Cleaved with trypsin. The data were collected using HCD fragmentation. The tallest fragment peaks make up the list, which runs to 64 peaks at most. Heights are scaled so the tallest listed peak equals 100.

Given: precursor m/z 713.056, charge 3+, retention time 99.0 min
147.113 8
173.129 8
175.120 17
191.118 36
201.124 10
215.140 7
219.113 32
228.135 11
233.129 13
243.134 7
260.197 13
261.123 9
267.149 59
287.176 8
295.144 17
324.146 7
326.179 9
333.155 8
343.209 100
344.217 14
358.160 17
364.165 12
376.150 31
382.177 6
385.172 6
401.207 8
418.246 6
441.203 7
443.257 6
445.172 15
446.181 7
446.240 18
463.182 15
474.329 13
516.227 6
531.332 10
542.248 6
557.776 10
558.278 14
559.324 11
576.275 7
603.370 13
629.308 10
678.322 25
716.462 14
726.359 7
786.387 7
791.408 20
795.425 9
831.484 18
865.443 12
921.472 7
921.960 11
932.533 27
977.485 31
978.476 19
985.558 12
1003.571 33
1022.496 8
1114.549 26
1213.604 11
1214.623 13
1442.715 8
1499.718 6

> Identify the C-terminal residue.
Lysine (K).

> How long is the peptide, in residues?
20 residues long.

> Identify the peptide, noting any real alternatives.
1. AFIGGLPYDSIATDIETILK | very strong, 99%

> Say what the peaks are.
191.118 a2; 1003.571 y9; 219.113 b2; 376.150 PYD internal; 932.533 y8; 446.240 b5; 831.484 y7; 358.160 DIE internal; 463.182 PYDS internal; 716.462 y6; 603.370 y5; 474.329 y4; 260.197 y2; 985.558 y9-H2O; 228.135 IGG internal; 559.324 b6; 531.332 a6; 147.113 y1; 418.246 a5
Likely also present: FFSAIEDIVHWLGYDPAR (3+), giving 175.120 y1; 295.144 b2; 343.209 y3; 382.177 b3; 678.322 y6; 791.408 y7; 977.485 y8; 1114.549 y9